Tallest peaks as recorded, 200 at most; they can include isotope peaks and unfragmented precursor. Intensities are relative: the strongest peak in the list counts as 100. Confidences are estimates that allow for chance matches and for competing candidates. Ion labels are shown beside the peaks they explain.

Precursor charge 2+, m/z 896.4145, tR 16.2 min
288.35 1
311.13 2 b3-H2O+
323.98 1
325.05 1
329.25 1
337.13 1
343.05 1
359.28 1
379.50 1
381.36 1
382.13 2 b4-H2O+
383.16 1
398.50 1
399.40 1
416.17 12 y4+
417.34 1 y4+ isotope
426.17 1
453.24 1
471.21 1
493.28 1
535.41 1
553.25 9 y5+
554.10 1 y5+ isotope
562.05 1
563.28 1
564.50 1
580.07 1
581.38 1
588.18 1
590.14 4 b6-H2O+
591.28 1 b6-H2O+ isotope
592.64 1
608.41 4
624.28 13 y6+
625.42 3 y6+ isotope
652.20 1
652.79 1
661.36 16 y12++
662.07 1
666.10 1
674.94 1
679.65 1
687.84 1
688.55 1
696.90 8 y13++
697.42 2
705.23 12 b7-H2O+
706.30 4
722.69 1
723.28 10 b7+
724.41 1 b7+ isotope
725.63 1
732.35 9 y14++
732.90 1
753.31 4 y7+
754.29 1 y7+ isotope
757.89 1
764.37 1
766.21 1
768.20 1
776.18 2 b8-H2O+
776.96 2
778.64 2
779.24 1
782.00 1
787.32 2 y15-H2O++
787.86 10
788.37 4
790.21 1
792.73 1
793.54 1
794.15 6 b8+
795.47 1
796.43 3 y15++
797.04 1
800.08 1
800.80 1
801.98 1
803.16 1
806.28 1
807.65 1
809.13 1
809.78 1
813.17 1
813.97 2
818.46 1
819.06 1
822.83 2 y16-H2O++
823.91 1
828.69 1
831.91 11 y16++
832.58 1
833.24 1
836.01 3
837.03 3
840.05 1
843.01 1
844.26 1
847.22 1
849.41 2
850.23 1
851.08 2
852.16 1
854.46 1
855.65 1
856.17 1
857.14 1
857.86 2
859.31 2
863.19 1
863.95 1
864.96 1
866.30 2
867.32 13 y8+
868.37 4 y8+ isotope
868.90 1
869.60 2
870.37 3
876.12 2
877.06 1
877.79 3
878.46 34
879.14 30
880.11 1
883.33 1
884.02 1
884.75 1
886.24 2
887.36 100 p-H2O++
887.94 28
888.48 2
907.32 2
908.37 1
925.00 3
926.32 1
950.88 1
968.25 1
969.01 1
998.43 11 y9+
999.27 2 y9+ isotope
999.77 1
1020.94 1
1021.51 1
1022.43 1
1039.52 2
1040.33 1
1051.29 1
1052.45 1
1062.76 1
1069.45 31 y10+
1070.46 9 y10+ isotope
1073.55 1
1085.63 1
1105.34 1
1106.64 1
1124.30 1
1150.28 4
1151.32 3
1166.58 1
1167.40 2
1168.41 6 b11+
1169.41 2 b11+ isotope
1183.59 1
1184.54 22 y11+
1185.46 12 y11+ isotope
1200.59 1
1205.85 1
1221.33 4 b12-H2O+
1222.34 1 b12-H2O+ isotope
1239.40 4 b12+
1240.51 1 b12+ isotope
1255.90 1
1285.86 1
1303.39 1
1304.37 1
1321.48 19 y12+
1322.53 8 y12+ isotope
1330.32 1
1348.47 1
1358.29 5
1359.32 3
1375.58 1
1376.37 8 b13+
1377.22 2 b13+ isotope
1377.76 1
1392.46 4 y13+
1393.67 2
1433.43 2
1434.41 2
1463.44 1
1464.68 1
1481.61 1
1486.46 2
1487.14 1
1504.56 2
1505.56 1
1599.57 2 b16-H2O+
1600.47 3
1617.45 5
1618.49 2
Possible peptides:
1) EAQAAHDAMNEAHGALR	very high, 99%
PTMs: none
Molecular formula: C72H114N26O26S
Error: +1.5 ppm
Intensity explained: 58%
Backbone bonds with an ion: 13 of 16
From protein: Fumarate hydratase class II (fumC, Q9HQ29)
Location: 266-282
Specificity: one end was not made by the enzyme

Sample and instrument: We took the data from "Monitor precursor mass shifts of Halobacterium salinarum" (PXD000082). The study covers Halobacterium salinarum and Homo sapiens. Experimental condition: strain: NRC-1; material: gas vesicle-depleted cell lysate; medium: complex Halobacterium medium with trace metals (CM+). The enzyme used for digestion was trypsin. The spectra come from LTQ Orbitrap, and fragmentation was by CID. Low-resolution MS/MS; allow 0.5 m/z on fragment masses.